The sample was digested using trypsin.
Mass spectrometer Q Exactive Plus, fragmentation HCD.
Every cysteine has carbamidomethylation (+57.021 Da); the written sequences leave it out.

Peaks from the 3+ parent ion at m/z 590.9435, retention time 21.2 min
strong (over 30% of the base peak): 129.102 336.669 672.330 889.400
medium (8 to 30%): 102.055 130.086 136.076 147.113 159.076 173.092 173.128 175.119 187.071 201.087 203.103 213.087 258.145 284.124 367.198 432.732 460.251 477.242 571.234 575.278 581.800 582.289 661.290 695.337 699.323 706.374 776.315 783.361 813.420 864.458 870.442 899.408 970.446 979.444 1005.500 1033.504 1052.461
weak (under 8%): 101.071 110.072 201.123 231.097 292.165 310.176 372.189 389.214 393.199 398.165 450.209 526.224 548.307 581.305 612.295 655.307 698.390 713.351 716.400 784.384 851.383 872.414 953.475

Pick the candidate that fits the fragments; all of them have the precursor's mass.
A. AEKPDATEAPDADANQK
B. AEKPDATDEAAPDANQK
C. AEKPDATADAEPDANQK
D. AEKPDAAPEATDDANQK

AEKPDATADAEPDANQK, option C.

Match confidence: very strong, 99%
Matched peaks:
imm(Q)	101.071
imm(E)	102.055
y1-H2O	129.102
y1-NH3	130.086
y1	147.113
a2	173.092
b2	201.087
y2-NH3	258.145
internal PDA	284.124
y6^2+	336.669
y3-NH3	372.189
y3	389.214
internal PDAN	398.165
b9^2+	450.209
y4	460.251
internal PDANQ	526.224
internal PDATAD	571.234
y5	575.278
b6	612.295
y6-NH3	655.307
y6	672.330
b7-H2O	695.337
b7	713.351
y7-H2O	783.361
b8	784.384
y8	872.414
b9	899.408
b10	970.446